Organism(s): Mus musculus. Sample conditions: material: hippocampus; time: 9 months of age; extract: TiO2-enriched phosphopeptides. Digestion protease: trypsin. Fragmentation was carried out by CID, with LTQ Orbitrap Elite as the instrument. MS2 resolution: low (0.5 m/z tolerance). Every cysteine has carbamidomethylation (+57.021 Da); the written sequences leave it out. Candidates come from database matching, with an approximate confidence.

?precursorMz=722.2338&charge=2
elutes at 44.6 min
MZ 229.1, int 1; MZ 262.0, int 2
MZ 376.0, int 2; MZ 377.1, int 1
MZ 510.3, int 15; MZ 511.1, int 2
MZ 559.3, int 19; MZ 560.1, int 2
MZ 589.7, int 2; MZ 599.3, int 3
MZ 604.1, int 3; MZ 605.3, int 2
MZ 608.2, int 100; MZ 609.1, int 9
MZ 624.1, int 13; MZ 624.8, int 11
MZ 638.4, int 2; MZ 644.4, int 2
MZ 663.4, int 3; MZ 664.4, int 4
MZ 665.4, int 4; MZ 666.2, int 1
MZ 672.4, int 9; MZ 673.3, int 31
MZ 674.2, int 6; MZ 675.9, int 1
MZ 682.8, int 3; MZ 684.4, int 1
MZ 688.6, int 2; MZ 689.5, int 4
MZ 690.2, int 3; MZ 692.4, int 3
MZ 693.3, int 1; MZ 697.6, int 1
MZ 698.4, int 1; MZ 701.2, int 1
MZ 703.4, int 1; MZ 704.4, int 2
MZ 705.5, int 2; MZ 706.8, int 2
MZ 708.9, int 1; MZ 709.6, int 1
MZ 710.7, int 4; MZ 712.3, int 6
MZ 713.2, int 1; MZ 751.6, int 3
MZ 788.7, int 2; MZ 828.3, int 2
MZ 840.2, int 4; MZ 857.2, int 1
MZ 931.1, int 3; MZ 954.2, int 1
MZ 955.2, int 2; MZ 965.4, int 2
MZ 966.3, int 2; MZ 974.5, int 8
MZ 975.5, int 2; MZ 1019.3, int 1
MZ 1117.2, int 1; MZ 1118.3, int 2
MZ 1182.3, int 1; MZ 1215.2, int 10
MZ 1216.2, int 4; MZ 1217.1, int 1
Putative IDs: {"LDPYDS[+79.9663]S[+79.9663]EDDK": "fairly high"}
PTMs: phosphorylation on S6 and phosphorylation on S7 | Formula: C53H80N12O31P2 | Precursor mass error: +0.2 ppm | Cleavages seen: 4 of 10 | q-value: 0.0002 | Source protein: Septin-4 (Septin4, P28661) | Protein's organism: Mus musculus | Neutral mass: 1442.453 Da
Fragment ions: 262.0 y2; 955.2 y7; 1215.2 y9; 608.2 y9²⁺; 604.1 b5; 857.2 y7-H3PO4; 559.3 y9-H3PO4²⁺; 1216.2 y9 13C